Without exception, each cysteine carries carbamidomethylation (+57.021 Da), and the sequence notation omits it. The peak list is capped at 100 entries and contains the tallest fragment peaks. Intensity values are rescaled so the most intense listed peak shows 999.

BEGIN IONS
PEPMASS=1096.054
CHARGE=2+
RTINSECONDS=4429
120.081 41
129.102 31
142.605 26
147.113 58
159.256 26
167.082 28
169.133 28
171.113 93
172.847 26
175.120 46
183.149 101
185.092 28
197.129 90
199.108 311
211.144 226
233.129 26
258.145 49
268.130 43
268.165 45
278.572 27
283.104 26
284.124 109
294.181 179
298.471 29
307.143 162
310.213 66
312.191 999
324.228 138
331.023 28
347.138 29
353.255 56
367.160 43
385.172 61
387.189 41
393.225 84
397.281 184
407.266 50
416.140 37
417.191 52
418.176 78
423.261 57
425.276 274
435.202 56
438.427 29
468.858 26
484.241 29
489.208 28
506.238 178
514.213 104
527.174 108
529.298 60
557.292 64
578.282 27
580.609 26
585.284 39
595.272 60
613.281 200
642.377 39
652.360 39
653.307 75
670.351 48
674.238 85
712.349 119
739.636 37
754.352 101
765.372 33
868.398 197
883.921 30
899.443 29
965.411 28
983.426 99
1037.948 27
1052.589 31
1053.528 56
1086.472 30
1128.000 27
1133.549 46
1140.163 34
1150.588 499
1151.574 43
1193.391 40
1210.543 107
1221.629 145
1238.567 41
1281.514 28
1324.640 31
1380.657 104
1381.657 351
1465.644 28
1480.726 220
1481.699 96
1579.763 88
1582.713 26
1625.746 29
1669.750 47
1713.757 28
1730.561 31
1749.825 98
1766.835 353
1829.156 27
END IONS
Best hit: TPLLPSTTGLLNDNTFAQCK (prob. 0.99)
Modifications: only the fixed ones
Chemical formula: C95H155N25O32S
Monoisotopic mass: 2190.0991 Da
Protein: D-3-phosphoglycerate dehydrogenase (PHGDH, O43175)
Residues: 207-226
Species: Homo sapiens
Neutral mass: 2190.093 Da
Fragment assignments: imm(F) (120.081) | y1-H2O (129.102) | y1 (147.113) | int(PS-H2O) (167.082) | a2 (171.113) | int(PL-CO) (183.149) | int(PS) (185.092) | b2 (199.108) | int(PL) (211.144) | b3-H2O (294.181) | y2 (307.143) | b3 (312.191) | int(PLL) (324.228) | int(PSTT) (387.189) | a4 (397.281) | b4-H2O (407.266) | y3-H2O (417.191) | y3-NH3 (418.176) | b4 (425.276) | y3 (435.202) | y4-NH3 (489.208) | y4 (506.238) | int(PSTTGL) (557.292) | y5 (653.307) | y6 (754.352) | y7 (868.398) | y16++ (883.921) | y8-H2O (965.411) | y8 (983.426) | y10 (1210.543) | y12 (1380.657) | y13 (1481.699) | y16 (1766.835)

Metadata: This sample is of Homo sapiens origin. Sample details: clinical group: histologically normal; time: adult; material: retina; extract: basic reversed-phase peptide fractionation; method: basic reversed-phase fractionation, LTQ Orbitrap Elite; fraction: 23. Fragment ions were generated by HCD.